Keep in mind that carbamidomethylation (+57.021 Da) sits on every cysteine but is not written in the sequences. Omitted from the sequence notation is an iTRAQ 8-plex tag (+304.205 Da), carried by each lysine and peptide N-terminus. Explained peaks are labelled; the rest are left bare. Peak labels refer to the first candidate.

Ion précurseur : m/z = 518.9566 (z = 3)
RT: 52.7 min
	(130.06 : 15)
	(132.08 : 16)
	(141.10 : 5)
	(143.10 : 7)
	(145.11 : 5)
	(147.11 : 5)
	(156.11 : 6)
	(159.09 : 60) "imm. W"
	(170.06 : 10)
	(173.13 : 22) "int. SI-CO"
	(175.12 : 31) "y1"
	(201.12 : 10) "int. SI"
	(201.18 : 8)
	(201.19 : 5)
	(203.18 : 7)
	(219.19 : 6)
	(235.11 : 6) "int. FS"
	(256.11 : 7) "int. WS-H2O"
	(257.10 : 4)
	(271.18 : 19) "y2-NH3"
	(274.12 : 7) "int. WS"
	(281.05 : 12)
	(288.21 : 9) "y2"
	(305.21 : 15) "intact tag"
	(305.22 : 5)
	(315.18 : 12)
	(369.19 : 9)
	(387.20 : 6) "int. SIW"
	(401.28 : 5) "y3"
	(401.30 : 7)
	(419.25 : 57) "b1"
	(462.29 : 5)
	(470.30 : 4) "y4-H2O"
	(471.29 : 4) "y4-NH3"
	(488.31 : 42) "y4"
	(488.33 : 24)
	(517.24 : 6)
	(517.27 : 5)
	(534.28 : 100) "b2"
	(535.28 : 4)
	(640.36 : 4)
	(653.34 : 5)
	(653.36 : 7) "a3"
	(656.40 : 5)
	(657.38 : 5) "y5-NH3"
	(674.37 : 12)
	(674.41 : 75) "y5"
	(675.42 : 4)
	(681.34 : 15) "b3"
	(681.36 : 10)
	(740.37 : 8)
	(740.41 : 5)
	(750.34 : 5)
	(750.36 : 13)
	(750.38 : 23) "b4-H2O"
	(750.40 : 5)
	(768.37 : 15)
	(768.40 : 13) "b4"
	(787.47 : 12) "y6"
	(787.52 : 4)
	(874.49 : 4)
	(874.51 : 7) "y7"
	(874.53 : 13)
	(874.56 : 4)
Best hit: NDFSIWSILR
Confidence: near certain, 99%
Molecular formula: C65[13C]7H111N18[15N]O19
Precursor error: -1.9 ppm
Explained intensity: 65%
Bonds covered: 9 of 9
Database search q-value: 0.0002
From protein: Oxysterol-binding protein (OSBPL1A, A0ABI7WE52)
Residues whose order the peaks leave open: none

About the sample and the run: Origin (species): Felis catus. Digestion protease: trypsin. The instrument in this experiment was TripleTOF 5600.